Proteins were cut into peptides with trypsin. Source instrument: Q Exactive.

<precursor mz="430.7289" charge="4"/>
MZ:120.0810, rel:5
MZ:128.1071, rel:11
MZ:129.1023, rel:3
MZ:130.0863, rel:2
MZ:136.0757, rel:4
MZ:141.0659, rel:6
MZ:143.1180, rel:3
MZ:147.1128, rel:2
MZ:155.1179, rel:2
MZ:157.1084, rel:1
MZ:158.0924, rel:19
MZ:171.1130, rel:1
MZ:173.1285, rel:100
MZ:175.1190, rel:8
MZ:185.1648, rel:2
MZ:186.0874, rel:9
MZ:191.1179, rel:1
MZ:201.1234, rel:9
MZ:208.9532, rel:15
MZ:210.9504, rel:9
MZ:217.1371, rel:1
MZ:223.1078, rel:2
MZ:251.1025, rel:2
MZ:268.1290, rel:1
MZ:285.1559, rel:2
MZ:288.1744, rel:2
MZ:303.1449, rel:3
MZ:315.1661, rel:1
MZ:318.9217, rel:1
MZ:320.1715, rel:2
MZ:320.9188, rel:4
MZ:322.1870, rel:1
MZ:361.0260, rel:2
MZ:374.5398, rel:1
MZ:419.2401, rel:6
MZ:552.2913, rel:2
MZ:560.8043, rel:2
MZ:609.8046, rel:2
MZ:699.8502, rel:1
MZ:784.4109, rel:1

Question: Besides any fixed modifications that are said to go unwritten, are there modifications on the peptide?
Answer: No, nothing to report.

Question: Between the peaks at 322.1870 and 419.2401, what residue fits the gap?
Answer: The step is 97.0531; proline (P) has residue mass 97.0528 and matches it.

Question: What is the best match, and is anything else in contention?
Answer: SINAVDYRPERPFR 99%

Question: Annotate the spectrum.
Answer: a2 (173.1285); y1-NH3 (158.0924); NA internal (186.0874); b2 (201.1234); y1 (175.1190); y3 (419.2401); F immonium (120.0810); Y immonium (136.0757); AV-CO internal (143.1180); y8++ (560.8043); y8-NH3++ (552.2913); NAV internal (285.1559); y9-NH3++ (609.8046); YR internal (320.1715); y4++ (288.1744); y6-NH3 (784.4109); b3 (315.1661); AV internal (171.1130); y2 (322.1870); y1-H2O (157.1084)

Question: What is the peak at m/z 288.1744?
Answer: The peak at m/z 288.1744 comes from y4++, that is, the last 4 residues (RPFR), charge 2+.

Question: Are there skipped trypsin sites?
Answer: Zero.

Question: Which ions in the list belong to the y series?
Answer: y1, y2, y3, y4 and y8.